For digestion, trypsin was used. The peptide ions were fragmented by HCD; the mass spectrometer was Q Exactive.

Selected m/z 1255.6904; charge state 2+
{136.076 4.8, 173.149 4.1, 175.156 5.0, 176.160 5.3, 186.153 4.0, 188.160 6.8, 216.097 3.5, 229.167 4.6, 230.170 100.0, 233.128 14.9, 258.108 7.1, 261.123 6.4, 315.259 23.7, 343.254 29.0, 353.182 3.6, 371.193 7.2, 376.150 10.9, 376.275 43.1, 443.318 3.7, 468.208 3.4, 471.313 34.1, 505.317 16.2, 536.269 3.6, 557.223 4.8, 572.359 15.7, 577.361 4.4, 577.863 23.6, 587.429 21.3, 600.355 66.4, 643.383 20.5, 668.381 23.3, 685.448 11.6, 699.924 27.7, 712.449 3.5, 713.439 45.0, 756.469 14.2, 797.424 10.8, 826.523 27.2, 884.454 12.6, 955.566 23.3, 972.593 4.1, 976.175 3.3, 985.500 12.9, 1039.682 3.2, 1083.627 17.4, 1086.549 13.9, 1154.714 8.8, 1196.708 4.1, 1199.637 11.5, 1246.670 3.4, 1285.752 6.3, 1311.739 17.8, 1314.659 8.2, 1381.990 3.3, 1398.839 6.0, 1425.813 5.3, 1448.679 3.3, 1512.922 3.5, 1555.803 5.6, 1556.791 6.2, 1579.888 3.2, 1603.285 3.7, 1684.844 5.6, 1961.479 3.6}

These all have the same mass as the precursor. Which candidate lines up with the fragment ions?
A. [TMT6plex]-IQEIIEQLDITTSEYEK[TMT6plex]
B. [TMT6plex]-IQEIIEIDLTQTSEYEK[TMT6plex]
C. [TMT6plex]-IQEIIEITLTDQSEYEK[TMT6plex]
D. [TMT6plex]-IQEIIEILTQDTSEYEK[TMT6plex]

(A)
Matches among the b and y ions: 20 for A, 14 for B, 13 for C and 14 for D.

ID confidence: 99%
Peak assignments: 376.275 = y1 | 505.317 = y2 | 668.381 = y3 | 797.424 = y4 | 884.454 = y5 | 985.500 = y6 | 1086.549 = y7 | 1199.637 = y8 | 1314.659 = y9 | 1555.803 = y11 | 1684.844 = y12 | 343.254 = b1 | 471.313 = b2 | 600.355 = b3 | 713.439 = b4 | 826.523 = b5 | 955.566 = b6 | 1083.627 = b7 | 1196.708 = b8 | 1311.739 = b9 | 315.259 = a1 | 443.318 = a2 | 572.359 = a3 | 685.448 = a4 | 1246.670 = precursor-H2O^2 | 258.108 = int(QE) | 353.182 = int(QEI-H2O) | 371.193 = int(QEI) | 136.076 = immonium Y | 230.170 = tag ion